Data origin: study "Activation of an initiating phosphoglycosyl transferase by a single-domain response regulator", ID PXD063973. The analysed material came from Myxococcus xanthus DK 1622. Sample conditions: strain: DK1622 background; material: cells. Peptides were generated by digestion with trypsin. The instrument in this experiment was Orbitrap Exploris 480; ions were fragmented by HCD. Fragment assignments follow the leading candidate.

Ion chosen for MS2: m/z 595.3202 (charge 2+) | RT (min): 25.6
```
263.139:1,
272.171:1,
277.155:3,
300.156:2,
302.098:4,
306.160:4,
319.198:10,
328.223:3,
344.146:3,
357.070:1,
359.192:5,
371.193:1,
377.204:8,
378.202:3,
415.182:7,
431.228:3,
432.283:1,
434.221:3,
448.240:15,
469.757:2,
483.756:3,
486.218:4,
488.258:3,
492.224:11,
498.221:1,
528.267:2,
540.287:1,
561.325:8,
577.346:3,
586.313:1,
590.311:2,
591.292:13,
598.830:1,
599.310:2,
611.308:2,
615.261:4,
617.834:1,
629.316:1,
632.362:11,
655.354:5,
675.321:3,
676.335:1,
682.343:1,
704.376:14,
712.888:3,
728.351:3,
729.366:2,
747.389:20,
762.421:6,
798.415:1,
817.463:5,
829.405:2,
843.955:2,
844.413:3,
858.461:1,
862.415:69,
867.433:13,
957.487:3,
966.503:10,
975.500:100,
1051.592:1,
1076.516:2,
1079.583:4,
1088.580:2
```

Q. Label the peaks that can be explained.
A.
ion	m/z
y3 +ETK	377.204
y4 +A	448.240
y5 +L	561.325
y6 +A	632.362
y7 +D	747.389
y8 +D	862.415
y9 +I	975.500
y9++	488.258
y10 +L	1088.580
b3 +TLI	328.223
b6 +DDA	629.316
y3-H2O	359.192
y8-H2O	844.413
y9-H2O	957.487
b6-H2O	611.308
precursor-H2O++	586.313
internal DAL	300.156
internal DDA	302.098
internal IDD	344.146
internal DALA	371.193
internal IDDA	415.182

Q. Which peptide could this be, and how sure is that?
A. TLIDDALAETK
Certainty: 99%

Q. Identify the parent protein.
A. Phosphate acyltransferase (plsX, Q1D9B1), residues 48 to 58.

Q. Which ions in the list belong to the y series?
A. y3, y4, y5, y6, y7, y8, y9 and y10.